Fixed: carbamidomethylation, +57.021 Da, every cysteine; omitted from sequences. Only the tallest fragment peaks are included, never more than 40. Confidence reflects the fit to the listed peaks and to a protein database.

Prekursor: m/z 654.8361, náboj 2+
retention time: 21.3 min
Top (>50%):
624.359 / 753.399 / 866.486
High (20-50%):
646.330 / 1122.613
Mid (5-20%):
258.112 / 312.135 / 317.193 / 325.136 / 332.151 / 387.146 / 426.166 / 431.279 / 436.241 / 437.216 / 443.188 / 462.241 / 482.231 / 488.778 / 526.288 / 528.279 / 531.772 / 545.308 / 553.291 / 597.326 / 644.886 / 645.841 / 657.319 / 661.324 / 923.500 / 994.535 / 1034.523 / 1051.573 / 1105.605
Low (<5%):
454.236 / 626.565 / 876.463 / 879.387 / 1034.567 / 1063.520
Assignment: DAAGQLEGHLAAR
Match confidence: 99%
Molecular formula: C54H89N19O19
Mass error: -0.4 ppm
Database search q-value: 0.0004
Protein: Uncharacterized protein (CHLRE_03g143807v5, A0A2K3DV03)
Order not shown by the fragments: G8-H9, A12-R13
Marked peaks: b3 at 258.112 | y3 at 317.193 | b5-NH3 at 426.166 | int(LEGH) at 437.216 | b5 at 443.188 | y9-H2O(2+) at 488.778 | y10(2+) at 526.288 | y11-NH3(2+) at 553.291 | y12(2+) at 597.326 | y6 at 624.359 | p-H2O(2+) at 645.841 | p-NH3(2+) at 646.330 | y7 at 753.399 | y8 at 866.486 | b9 at 879.387 | y9 at 994.535 | y10-NH3 at 1034.523 | y10 at 1051.573 | b11 at 1063.520 | y11 at 1122.613

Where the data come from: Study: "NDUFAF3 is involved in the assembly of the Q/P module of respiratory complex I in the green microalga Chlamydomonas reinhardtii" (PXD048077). The sample was sourced from Chlamydomonas reinhardtii. Sample conditions: material: purified mitochondria; extract: immunoprecipitation eluate. The digestion used trypsin. Instrument: Q Exactive.